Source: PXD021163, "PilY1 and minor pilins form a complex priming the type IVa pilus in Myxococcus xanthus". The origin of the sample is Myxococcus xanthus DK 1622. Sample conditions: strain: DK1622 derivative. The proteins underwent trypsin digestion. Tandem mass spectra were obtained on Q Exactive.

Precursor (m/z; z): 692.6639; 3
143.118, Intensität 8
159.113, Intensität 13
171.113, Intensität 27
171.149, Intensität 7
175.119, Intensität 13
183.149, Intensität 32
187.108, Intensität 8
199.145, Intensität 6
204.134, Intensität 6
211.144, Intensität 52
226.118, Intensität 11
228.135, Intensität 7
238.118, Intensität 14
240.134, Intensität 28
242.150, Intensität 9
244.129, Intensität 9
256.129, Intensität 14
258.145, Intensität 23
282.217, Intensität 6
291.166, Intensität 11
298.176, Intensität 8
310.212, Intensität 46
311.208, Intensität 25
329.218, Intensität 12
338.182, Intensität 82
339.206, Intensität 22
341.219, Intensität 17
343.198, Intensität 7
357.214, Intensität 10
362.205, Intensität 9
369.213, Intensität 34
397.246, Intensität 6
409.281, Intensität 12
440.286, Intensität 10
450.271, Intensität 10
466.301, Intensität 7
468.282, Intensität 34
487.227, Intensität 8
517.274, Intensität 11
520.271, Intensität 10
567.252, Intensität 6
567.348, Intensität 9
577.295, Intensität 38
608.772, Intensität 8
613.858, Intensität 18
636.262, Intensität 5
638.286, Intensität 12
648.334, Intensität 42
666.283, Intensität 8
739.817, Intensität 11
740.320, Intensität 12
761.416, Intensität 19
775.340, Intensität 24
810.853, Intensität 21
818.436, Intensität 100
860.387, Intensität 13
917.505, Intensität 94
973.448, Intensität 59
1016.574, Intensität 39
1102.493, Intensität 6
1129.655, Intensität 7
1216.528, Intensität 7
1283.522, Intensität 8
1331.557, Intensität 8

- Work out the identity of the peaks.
  a2 at 143.118 | b2 at 171.113 | y1 at 175.119 | int. GSV-H2O at 226.118 | b3-H2O at 240.134 | int. VAA at 242.150 | int. GSV at 244.129 | b3 at 258.145 | a4 at 329.218 | y2 at 338.182 | b4-H2O at 339.206 | int. VVAA at 341.219 | int. GSVV at 343.198 | b4 at 357.214 | y8++ at 487.227 | y4 at 567.252 | y10++ at 608.772 | y5 at 638.286 | y11++ at 666.283 | y12++ at 739.817 | y12++ 13C at 740.320 | y6 at 775.340 | y14++ at 810.853 | y15++ at 860.387 | y8 at 973.448 | y9 at 1102.493 | y10 at 1216.528 | y11 at 1331.557

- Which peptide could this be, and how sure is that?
  LGSVVAAFDNEPTHANDYR
Confidence: 0.99
Likely also present: ASPLVVGIAGGTASGK/2 at m/z 692.89, with y2 at 204.134 | b3 at 256.129 | y3 at 291.166 | y4 at 362.205 | b4 at 369.213 | b5 at 468.282 | y6 at 520.271 | b6 at 567.348 | y7 at 577.295 | y8 at 648.334 | y9 at 761.416 | y10 at 818.436 | y11 at 917.505 | y12 at 1016.574 | y13 at 1129.655